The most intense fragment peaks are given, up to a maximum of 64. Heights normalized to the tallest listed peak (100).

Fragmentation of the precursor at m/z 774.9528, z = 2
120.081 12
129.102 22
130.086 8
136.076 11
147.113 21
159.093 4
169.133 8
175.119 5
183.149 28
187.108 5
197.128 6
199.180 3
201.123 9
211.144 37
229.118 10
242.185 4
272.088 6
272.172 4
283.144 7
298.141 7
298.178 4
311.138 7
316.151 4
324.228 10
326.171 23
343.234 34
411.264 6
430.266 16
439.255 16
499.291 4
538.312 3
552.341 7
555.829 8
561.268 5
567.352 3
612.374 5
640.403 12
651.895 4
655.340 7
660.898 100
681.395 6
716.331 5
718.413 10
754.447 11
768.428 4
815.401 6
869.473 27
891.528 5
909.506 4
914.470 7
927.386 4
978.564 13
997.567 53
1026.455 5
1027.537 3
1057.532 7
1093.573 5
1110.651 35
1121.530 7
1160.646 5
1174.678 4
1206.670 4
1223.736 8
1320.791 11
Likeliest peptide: IDPLIKDNPLSPVK (confidence 0.99)
Modified residues: none | Formula: C71H121N17O21 | Calculated mass: 1547.8923 Da | Precursor mass error: -0.8 ppm | Backbone bonds with an ion: 11 of 13 | Measured neutral mass: 1547.891 Da | Specificity: one end was not made by the enzyme
Peaks accounted for:
y1 147.113
y3 343.234
y4 430.266
y6 640.403
y7 754.447
y8 869.473
y9 997.567
y9^2+ 499.291
y10 1110.651
y10^2+ 555.829
y11 1223.736
y11^2+ 612.374
y12 1320.791
y12^2+ 660.898
y13^2+ 718.413
b2 229.118
b3 326.171
b4 439.255
b5 552.341
b8 909.506
b11 1206.670
y1-H2O 129.102
y1-NH3 130.086
y12-H2O^2+ 651.895
a2 201.123
a3 298.178
internal PV-CO 169.133
internal PL-CO 183.149
internal PV 197.128
internal PL 211.144
internal IK 242.185
internal PLI 324.228
internal PLIKD 567.352
internal PLIKDN 681.395

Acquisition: Protein cleavage by trypsin. Acquisition: HCD on Orbitrap Exploris 480.